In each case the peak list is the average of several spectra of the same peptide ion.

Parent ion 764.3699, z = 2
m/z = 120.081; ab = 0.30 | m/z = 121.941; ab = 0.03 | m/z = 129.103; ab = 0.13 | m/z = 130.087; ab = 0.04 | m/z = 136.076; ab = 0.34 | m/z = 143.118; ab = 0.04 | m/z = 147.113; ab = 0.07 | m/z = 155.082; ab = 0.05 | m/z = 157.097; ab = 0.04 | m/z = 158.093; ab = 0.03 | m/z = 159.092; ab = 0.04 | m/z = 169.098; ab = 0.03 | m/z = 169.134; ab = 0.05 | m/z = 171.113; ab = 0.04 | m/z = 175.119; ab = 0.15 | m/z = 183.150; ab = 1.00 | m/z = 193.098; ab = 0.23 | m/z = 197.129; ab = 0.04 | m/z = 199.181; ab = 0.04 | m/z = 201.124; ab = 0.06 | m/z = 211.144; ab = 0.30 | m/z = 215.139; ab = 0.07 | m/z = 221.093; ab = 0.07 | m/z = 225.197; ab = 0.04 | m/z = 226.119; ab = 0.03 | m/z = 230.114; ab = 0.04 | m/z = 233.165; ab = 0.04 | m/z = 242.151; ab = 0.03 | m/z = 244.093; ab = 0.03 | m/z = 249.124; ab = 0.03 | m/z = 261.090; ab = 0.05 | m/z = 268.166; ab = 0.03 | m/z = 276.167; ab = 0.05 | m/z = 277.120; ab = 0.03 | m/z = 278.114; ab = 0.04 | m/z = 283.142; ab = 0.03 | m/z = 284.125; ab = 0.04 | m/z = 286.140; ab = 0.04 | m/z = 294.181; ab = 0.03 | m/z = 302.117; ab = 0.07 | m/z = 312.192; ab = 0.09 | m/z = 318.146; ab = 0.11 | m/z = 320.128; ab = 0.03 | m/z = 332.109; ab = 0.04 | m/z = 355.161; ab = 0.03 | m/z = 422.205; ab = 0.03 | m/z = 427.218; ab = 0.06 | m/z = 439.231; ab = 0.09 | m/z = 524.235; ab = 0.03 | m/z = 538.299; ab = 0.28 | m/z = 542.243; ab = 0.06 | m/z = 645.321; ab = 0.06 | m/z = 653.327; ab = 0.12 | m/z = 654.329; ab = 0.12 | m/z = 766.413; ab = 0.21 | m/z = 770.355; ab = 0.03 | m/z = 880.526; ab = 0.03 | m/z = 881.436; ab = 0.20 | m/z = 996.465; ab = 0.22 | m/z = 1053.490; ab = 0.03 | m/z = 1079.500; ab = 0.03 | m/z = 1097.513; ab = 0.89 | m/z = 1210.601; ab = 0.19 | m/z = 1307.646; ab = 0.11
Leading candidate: GYPITDDLDVYTR, 0.99
Modifications: none | Theoretical neutral mass: 1526.7253 Da | Bonds covered: 11 of 12
Labelled peaks:
- immonium Y, 136.076
- y1-NH3, 158.093
- y1, 175.119
- internal PI-CO, 183.150
- a2, 193.098
- internal IT-H2O, 197.129
- internal PI, 211.144
- internal IT, 215.139
- b2, 221.093
- y2, 276.167
- internal PIT-H2O, 294.181
- internal PIT, 312.192
- b3, 318.146
- internal TDD, 332.109
- y3-NH3, 422.205
- internal PITD, 427.218
- y3, 439.231
- y4, 538.299
- internal PITDD, 542.243
- y11-H2O++, 645.321
- y5, 653.327
- y11++, 654.329
- y6, 766.413
- y7, 881.436
- y8, 996.465
- y9-H2O, 1079.500
- y9, 1097.513
- y10, 1210.601
- y11, 1307.646

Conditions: The biological source of the sample is Escherichia coli. Fragmentation type: HCD.